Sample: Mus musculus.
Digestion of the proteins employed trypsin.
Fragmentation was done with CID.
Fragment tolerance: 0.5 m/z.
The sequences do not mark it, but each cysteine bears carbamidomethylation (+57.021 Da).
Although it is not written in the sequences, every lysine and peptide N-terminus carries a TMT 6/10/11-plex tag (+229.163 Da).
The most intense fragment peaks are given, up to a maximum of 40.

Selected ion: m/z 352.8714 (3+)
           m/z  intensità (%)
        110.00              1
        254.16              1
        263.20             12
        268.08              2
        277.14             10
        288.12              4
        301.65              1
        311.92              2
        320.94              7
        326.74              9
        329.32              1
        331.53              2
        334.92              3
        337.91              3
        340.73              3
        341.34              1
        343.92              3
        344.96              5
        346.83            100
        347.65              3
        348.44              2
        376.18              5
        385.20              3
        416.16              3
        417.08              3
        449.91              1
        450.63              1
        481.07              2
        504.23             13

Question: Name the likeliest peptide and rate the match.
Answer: VSHSELR
How sure: strong, 95%

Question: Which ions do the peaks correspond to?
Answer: 277.14: b_3^2; 288.12: y_2; 346.83: parent-H2O^3; 376.18: b_5-H2O^2; 385.20: b_5^2; 416.16: b_2; 504.23: y_4

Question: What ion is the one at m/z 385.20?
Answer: m/z: 385.20 | Ion: b_5^2 | Description: the first 5 residues (VSHSE), charge 2+

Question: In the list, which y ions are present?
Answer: y2 and y4.

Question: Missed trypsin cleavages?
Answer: None.

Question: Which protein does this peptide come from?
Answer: Phosphoserine phosphatase (Psph, Q99LS3), residues 2 to 8.